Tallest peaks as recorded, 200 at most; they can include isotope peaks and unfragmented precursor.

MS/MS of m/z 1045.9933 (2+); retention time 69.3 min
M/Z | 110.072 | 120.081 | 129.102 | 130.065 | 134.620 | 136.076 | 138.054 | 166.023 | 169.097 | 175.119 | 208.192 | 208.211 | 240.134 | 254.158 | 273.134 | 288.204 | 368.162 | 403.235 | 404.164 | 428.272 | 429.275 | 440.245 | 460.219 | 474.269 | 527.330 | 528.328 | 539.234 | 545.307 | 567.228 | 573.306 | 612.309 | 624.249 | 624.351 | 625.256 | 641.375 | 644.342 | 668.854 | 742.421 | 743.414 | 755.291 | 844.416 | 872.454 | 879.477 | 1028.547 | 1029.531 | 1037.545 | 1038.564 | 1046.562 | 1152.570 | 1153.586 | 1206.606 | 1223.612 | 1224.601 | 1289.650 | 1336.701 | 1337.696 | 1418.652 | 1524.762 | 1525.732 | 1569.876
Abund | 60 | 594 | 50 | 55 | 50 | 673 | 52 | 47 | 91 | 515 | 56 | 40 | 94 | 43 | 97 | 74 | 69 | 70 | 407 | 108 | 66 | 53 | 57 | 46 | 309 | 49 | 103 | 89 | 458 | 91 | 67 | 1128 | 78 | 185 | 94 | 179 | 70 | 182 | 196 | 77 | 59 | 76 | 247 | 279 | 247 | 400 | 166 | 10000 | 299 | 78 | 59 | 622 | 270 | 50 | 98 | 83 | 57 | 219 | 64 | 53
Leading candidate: C[+39.9949]IFYGMIADGTHTNPAALR (prob. 70%)
Observed mass: 2089.972 Da
Peak labels: {"175.12": "y1+", "288.20": "y2+", "527.33": "y5+", "641.38": "y6+", "742.42": "y7+", "879.48": "y8+", "1037.55": "y10+", "1152.57": "y11+", "1223.61": "y12+", "612.31": "y12++", "1336.70": "y13+", "668.85": "y13++", "1524.76": "y15+", "844.42": "y16++", "404.16": "b3+", "567.23": "b4+", "624.25": "b5+", "755.29": "b6+", "624.35": "y6-NH3+", "539.23": "a4+", "169.10": "internal PA", "240.13": "internal PAA", "368.16": "internal FYG", "110.07": "immonium H", "120.08": "immonium F", "136.08": "immonium Y", "625.26": "b5+ iso1", "1337.70": "y13+ iso1"}

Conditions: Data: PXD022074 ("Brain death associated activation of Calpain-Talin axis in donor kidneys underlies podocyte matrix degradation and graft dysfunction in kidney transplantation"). Species sampled: Homo sapiens. Conditions of this sample: run type: fraction series; material: kidney cortex biopsy, pooled; fraction: gel slice 15. The digesting enzyme was trypsin. The mass spectrometer used for acquisition was Q Exactive HF.